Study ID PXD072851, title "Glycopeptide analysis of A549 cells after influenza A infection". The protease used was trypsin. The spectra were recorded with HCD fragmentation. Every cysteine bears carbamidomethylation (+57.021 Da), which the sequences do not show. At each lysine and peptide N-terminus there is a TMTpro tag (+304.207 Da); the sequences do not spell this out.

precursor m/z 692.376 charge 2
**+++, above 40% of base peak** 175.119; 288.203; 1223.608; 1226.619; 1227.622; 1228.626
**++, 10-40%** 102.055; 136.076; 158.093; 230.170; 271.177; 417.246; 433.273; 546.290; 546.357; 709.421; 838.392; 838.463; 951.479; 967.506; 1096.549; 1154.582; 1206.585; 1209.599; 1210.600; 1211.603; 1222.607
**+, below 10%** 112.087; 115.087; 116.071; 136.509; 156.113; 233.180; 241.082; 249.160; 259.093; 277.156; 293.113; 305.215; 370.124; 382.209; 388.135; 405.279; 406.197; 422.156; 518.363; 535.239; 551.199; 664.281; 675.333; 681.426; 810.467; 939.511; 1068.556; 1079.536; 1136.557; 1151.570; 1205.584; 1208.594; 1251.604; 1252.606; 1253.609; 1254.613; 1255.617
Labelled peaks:
175.119 y1+ +R
288.203 y2+ +I
417.246 y3+ +E
546.290 y4+ +E
675.333 y5+ +E
838.392 y6+ +Y
951.479 y7+ +L
433.273 b1+ +Q
546.357 b2+ +L
709.421 b3+ +Y
838.463 b4+ +E
967.506 b5+ +E
1096.549 b6+ +E
158.093 y1-NH3+
271.177 y2-NH3+
405.279 a1+
518.363 a2+
681.426 a3+
810.467 a4+
939.511 a5+
1068.556 a6+
241.082 int EE-H2O
249.160 int LY-CO
259.093 int EE
277.156 int LY
293.113 int YE
370.124 int EEE-H2O
388.135 int EEE
406.197 int LYE
422.156 int YEE
535.239 int LYEE
551.199 int YEEE
102.055 imm(E)
112.087 imm(R-NH3)
136.076 imm(Y)
305.215 whole tag
Candidate: QLYEEEIR, secure, 99%
PTMs: only the fixed ones; Theoretical neutral mass: 1382.7366 Da; Matched intensity: 52%; Cleavages seen: 7 of 7; Protein match: Keratin, type II cytoskeletal 8 (KRT8, P05787); Position in protein: 226-233; Measured neutral mass: 1382.737 Da; Stretches of unproven order: none